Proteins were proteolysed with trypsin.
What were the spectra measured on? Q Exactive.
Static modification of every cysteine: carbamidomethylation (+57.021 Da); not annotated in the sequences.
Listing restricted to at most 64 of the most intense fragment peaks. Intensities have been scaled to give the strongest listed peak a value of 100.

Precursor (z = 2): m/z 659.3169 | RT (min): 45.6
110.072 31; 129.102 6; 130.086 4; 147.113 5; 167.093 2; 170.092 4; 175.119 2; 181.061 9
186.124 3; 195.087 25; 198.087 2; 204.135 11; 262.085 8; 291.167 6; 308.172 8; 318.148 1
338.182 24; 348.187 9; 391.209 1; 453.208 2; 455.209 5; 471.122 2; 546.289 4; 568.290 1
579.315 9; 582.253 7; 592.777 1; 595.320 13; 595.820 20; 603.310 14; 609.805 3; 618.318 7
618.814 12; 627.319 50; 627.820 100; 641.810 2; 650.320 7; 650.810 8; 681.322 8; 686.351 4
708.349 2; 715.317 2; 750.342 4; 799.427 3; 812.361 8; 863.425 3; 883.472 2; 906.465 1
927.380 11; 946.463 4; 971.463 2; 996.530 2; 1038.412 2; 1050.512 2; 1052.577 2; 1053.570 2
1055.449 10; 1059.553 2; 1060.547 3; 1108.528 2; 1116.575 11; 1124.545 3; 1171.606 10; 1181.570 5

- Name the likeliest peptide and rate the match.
  HGLM[Oxidation]LM[Oxidation]GPTGSGK
Reliability: 99%

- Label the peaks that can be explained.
  110.072 is H immonium, 129.102 is y1-H2O, 130.086 is y1-NH3, 147.113 is y1, 167.093 is a2, 186.124 is y2-H2O, 195.087 is b2, 204.135 is y2, 291.167 is y3, 308.172 is b3, 318.148 is int(GLM[Oxidation]), 348.187 is y4, 391.209 is b4-CH4SO, 455.209 is b4, 546.289 is y6, 568.290 is b5, 603.310 is y7, 627.319 is prec-CH4SO++, 650.320 is prec-H2O++, 650.810 is prec-NH3++, 686.351 is y8-CH4SO, 708.349 is b7-CH4SO, 715.317 is b6, 750.342 is y8, 799.427 is y9-CH4SO, 863.425 is y9, 946.463 is y10-CH4SO, 1059.553 is y11-CH4SO, 1060.547 is y11-CH4SO isotope, 1116.575 is y12-CH4SO
Likely co-fragmented peptide: NM[Oxidation]QDMVEDYR (2+, m/z 658.77): 175.119 is y1, 262.085 is b2, 338.182 is y2, 453.208 is y3, 582.253 is y4, 681.322 is y5, 812.361 is y6, 1055.449 is y8